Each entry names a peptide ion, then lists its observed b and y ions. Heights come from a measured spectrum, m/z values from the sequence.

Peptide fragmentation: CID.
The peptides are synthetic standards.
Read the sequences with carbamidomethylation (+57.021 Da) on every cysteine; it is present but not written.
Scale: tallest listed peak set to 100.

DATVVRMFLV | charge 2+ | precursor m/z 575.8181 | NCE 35
  231.17|9 (y2+)
  288.12|3 (b3+)
  378.24|2 (y3+)
  387.19|4 (b4+)
  460.74|8 (b8++)
  482.79|6 (y8++)
  486.26|4 (b5+)
  509.28|5 (y4+)
  517.28|100 (b9++)
  518.30|3 (y9++)
  642.36|6 (b6+)
  665.38|7 (y5+)
  764.45|14 (y6+)
  773.40|5 (b7+)
  863.52|4 (y7+)
  920.47|25 (b8+)
  964.56|2 (y8+)
  1033.55|10 (b9+)

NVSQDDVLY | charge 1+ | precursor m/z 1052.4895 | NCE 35
  394.23|1 (y3+)
  429.21|3 (b4+)
  509.26|2 (y4+)
  544.24|6 (b5+)
  624.29|7 (y5+)
  659.26|10 (b6+)
  752.35|5 (y6+)
  758.33|85 (b7+)
  839.38|20 (y7+)
  871.42|100 (b8+)
  938.45|2 (y8+)

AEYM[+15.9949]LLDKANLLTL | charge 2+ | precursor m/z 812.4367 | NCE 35
  233.15|3 (y2+)
  346.23|9 (y3+)
  459.32|2 (y4+)
  511.19|2 (b4+)
  526.26|2 (b9++)
  557.35|14 (y10++)
  573.36|2 (y5+)
  583.28|25 (b10++)
  624.27|13 (b5+)
  630.87|9 (y11++)
  639.82|100 (b11++)
  644.40|3 (y6+)
  696.37|74 (b12++)
  712.40|6 (y12++)
  737.35|48 (b6+)
  746.89|63 (b13++)
  772.49|8 (y7+)
  776.92|9 (y13++)
  852.38|9 (b7+)
  887.52|8 (y8+)
  980.48|5 (b8+)
  1000.60|5 (y9+)
  1051.51|8 (b9+)
  1113.69|5 (y10+)
  1165.56|13 (b10+)
  1278.64|44 (b11+)
  1391.72|20 (b12+)

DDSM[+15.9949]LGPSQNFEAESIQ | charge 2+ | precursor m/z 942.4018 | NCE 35
  318.09|2 (b3+)
  347.19|15 (y3+)
  465.13|17 (b4+)
  476.24|6 (y4+)
  547.27|20 (y5+)
  578.21|62 (b5+)
  635.23|29 (b6+)
  676.31|17 (y6+)
  732.29|5 (b7+)
  819.32|23 (b8+)
  823.38|23 (y7+)
  947.38|3 (b9+)
  1061.42|25 (b10+)
  1065.48|26 (y9+)
  1152.52|5 (y10+)
  1208.49|29 (b11+)
  1249.57|71 (y11+)
  1306.59|100 (y12+)
  1337.53|42 (b12+)
  1408.57|23 (b13+)
  1419.68|34 (y13+)
  1537.61|65 (b14+)
  1624.64|23 (b15+)
  1737.73|63 (b16+)

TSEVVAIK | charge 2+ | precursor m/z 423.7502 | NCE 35
  147.11|6 (y1+)
  189.09|33 (b2+)
  260.20|4 (y2+)
  318.13|6 (b3+)
  329.71|1 (y6++)
  331.23|12 (y3+)
  373.23|4 (y7++)
  417.20|4 (b4+)
  430.30|11 (y4+)
  516.27|3 (b5+)
  529.37|27 (y5+)
  587.30|3 (b6+)
  658.41|100 (y6+)
  700.39|6 (b7+)
  745.45|11 (y7+)

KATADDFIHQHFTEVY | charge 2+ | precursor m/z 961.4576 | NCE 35
  487.25|4 (b5+)
  602.28|5 (b6+)
  632.81|3 (b11++)
  706.34|8 (b12++)
  749.35|3 (b7+)
  756.87|8 (b13++)
  795.37|7 (y6+)
  821.39|34 (b14++)
  862.43|33 (b8+)
  870.92|100 (b15++)
  897.41|7 (y15++)
  923.43|3 (y7+)
  999.49|8 (b9+)
  1060.48|11 (y8+)
  1127.55|10 (b10+)
  1173.57|2 (y9+)
  1264.61|8 (b11+)
  1320.64|6 (y10+)
  1411.68|4 (b12+)
  1435.66|5 (y11+)
  1550.69|1 (y12+)

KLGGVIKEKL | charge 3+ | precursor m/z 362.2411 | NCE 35
  132.10|4 (y1+)
  242.19|1 (b2+)
  259.17|2 (y4++)
  260.20|3 (y2+)
  299.21|2 (b3+)
  315.71|5 (y5++)
  356.23|13 (b4+)
  389.24|4 (y3+)
  393.76|2 (y7++)
  413.26|4 (b8++)
  422.27|35 (y8++)
  455.30|4 (b5+)
  478.81|100 (y9++)
  517.33|10 (y4+)
  568.38|2 (b6+)
  630.42|3 (y5+)
  825.52|1 (b8+)
  843.53|1 (y8+)